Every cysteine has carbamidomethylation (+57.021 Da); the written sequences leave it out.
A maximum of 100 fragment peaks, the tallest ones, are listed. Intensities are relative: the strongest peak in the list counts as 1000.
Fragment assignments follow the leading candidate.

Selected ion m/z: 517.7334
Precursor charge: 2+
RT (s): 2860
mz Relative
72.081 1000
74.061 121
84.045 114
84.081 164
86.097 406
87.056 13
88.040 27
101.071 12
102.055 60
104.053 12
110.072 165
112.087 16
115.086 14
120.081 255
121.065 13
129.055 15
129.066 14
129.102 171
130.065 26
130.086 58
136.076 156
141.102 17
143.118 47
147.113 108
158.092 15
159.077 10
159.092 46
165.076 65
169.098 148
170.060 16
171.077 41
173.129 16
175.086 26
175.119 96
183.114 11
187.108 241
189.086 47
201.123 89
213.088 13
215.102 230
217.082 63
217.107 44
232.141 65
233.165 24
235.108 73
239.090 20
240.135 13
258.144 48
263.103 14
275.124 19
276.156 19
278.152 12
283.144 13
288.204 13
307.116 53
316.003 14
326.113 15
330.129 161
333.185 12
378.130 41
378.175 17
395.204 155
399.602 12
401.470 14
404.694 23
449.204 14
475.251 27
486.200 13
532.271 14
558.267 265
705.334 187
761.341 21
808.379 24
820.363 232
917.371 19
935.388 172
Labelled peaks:
y1 +R 175.119
y2 +G 232.141
y3 +Y 395.204
y4 +Y 558.267
y5 +F 705.334
y6 +D 820.363
y7 +D 935.388
b2 +VD 215.102
b3 +D 330.129
y1-17 158.092
y3-17 378.175
y7-18 917.371
a2 187.108
internal DF-28 235.108
internal DF 263.103
internal DDF 378.130
imm V 72.081
imm D 88.040
imm R-17 112.087
imm F 120.081
imm Y 136.076
Best match: VDDFYYGR (confidence 99%)
Precursor mass error: +1.7 ppm
Matched intensity: 57%
Backbone bonds with an ion: 7 of 7
Taxon: Homo sapiens

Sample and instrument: Taxon: Homo sapiens. Fragmentation type: HCD.